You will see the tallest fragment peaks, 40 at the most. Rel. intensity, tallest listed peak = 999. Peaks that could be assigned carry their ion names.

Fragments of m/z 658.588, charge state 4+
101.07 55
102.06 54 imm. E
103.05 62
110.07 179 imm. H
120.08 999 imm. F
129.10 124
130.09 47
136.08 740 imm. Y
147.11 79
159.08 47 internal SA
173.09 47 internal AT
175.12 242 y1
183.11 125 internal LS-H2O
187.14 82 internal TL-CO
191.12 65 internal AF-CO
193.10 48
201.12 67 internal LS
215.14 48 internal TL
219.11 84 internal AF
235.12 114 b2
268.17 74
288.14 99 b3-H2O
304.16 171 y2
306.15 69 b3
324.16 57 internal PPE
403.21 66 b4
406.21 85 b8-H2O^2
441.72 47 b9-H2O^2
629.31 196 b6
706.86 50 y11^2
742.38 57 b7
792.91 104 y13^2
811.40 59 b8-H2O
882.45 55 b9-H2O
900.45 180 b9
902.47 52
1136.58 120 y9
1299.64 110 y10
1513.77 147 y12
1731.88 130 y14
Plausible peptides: {"HPAPPELSAFATLYPEHALREER": "99%"}
Modifications: none | Elemental formula: C119H179N33O35 | Explained intensity: 90% | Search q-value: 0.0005 | Source protein: Hemerythrin domain-containing protein (PHG233, Q7WXA4) | Organism: Cupriavidus necator | Precursor neutral mass: 2630.323 Da | Order not shown by the fragments: H1-P2, P5-E6, S8-A9, P15-E21

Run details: Species of origin: Cupriavidus necator H16. Sample conditions: strain: Re2058/pCB113 (derived from H16); material: promoter pull-down eluate from crude protein extract; medium: mineral salts medium with canola oil and urea; treatment: promoter DNA pull-down. Cleaved with trypsin. Instrument of acquisition: Q Exactive HF. Where isotope peaks gave a fragment's charge, it was converted to its singly charged m/z.